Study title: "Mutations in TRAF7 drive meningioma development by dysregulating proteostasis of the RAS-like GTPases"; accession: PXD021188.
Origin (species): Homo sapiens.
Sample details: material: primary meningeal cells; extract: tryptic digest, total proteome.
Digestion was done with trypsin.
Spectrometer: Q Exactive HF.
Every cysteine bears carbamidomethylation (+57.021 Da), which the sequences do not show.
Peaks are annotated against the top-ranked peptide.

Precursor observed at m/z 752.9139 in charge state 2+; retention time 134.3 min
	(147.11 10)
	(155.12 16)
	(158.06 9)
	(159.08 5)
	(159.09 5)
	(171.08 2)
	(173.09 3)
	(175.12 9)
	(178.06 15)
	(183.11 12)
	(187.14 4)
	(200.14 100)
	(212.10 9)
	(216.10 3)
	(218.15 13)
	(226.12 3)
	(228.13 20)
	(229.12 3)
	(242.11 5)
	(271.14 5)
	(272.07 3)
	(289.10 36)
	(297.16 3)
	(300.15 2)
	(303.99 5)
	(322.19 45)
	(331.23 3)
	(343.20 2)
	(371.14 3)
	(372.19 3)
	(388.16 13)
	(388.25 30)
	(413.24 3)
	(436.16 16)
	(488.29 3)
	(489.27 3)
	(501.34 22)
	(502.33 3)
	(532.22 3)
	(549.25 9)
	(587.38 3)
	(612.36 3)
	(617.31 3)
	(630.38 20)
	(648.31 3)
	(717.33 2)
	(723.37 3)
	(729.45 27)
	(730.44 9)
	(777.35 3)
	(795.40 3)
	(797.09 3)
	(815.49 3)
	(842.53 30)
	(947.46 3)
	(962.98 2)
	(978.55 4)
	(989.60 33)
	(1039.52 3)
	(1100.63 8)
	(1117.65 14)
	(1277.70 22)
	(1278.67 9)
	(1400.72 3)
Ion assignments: 147.11 [y(1)]; 218.15 [y(2)]; 331.23 [y(3)]; 388.25 [y(4)]; 501.34 [y(5)]; 630.38 [y(6)]; 729.45 [y(7)]; 842.53 [y(8)]; 989.60 [y(9)]; 1277.70 [y(11)]; 228.13 [b(2)]; 388.16 [b(3)]; 1100.63 [y(10)-NH3]; 371.14 [b(3)-NH3]; 200.14 [a(2)]; 229.12 [internal VE]; 289.10 [internal CQ]; 413.24 [internal EIGL]; 436.16 [internal CQF]; 489.27 [internal FLVE]; 549.25 [internal ICQF]
Best hit: NICQFLVEIGLAK
Chance of being right: 0.99
Modified residues: only the fixed ones; Theoretical neutral mass: 1503.8119 Da; Matched intensity: 63%; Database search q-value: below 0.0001; Source protein: Eukaryotic translation initiation factor 1 (EIF1, P41567); Protein positions: 92-104; Protein's organism: Homo sapiens; Residues whose order the peaks leave open: N1-I2